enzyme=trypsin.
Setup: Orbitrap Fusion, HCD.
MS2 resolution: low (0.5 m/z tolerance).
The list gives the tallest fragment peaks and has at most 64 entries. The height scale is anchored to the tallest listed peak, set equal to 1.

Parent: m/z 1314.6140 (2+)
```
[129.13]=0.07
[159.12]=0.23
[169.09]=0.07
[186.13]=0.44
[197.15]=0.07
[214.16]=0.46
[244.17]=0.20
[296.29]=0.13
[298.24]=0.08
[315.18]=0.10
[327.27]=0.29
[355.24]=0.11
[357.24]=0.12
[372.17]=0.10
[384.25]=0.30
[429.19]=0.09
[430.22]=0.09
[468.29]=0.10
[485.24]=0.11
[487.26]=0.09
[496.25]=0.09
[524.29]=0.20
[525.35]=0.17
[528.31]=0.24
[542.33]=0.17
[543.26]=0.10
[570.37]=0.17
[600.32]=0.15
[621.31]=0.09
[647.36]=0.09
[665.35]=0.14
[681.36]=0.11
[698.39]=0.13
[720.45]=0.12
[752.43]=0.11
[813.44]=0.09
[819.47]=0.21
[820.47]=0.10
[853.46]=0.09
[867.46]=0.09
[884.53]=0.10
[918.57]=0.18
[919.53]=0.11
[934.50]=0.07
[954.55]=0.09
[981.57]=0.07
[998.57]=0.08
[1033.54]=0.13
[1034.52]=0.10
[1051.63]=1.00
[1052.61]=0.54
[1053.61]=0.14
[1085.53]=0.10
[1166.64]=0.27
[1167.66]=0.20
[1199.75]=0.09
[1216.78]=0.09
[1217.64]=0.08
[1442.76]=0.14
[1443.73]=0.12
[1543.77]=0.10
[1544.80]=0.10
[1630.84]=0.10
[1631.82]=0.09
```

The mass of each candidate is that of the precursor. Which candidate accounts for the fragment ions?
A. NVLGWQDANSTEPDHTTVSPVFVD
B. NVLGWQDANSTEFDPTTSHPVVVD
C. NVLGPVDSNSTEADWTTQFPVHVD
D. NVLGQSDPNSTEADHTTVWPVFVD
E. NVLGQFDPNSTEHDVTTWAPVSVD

B; NVLGWQDANSTEFDPTTSHPVVVD.

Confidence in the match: 99%
Peak annotations: {"y10+": 1051.63, "y10+ M+1": 1052.61, "b2+": 214.16, "a2+": 186.13, "b4+": 384.25, "b3+": 327.27, "y11+": 1166.64, "y5+": 528.31, "W immonium": 159.12, "y11+ M+1": 1167.66, "a5+": 542.33, "b5+": 570.37, "y6+": 665.35, "y13+": 1442.76, "y10-H2O+": 1033.54, "b6+": 698.39, "y13+ M+1": 1443.73, "b6-NH3+": 681.36, "y7+": 752.43, "b8+": 884.53, "y14+ M+1": 1544.80, "y15+": 1630.84, "y3-NH3+": 315.18, "y14+": 1543.77, "b10+": 1085.53, "y10-H2O+ M+1": 1034.52, "y6-H2O+": 647.36, "y8+": 853.46, "b8-NH3+": 867.46, "y9+": 954.55, "y15+ M+1": 1631.82, "b7+": 813.44, "b9+": 998.57, "b2-NH3+": 197.15, "b9-NH3+": 981.57}